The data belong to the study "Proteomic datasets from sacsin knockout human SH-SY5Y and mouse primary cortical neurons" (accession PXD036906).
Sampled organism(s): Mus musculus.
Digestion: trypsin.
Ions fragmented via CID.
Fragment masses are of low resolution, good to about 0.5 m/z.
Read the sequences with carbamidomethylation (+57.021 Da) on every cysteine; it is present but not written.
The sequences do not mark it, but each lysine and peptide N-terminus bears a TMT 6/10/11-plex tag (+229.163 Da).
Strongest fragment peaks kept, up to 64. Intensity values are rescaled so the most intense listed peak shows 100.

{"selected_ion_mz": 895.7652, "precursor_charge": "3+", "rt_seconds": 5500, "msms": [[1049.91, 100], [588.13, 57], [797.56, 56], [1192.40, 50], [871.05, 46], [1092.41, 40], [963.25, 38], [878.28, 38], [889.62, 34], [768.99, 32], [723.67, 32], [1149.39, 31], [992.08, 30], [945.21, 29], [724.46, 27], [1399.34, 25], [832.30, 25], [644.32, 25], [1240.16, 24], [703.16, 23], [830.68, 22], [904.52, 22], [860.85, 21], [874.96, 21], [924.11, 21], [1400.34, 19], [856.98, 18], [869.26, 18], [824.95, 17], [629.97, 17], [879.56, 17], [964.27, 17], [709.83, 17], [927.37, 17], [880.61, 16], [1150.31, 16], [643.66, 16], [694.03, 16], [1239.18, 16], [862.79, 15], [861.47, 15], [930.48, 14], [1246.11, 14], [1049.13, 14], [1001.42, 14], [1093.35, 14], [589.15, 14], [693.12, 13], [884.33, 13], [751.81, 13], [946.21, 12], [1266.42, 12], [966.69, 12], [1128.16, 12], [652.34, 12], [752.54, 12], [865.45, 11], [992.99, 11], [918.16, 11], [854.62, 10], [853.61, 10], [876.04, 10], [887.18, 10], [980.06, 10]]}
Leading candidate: DTIGFDTLGHCFFLEDGVEQR (very high)
Calculated monoisotopic mass: 2684.2744 Da
Error: -0.2 ppm
Matched intensity: 51%
Bonds covered: 9 of 20
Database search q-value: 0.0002
Source protein: Cell surface hyaluronidase (Cemip2, Q5FWI3)
Observed mass: 2684.274 Da
Residues whose order the peaks leave open: D1-D6, T7-G9, G17-E19, Q20-R21
Ions assigned:
* 588.13 = y5
* 589.15 = y5 isotope
* 643.66 = b10++
* 703.16 = y6
* 723.67 = b11++
* 768.99 = y12++
* 797.56 = b12++ or y13++
* 832.30 = y7
* 871.05 = b13++
* 878.28 = b6
* 889.62 = precursor-H2O+++
* 904.52 = y15++
* 927.37 = b14++ or y8-H2O
* 945.21 = y8
* 946.21 = y8 isotope
* 992.08 = b15++
* 1049.91 = b16++
* 1092.41 = y9 or b8
* 1149.39 = b9
* 1150.31 = b9 isotope
* 1192.40 = b19++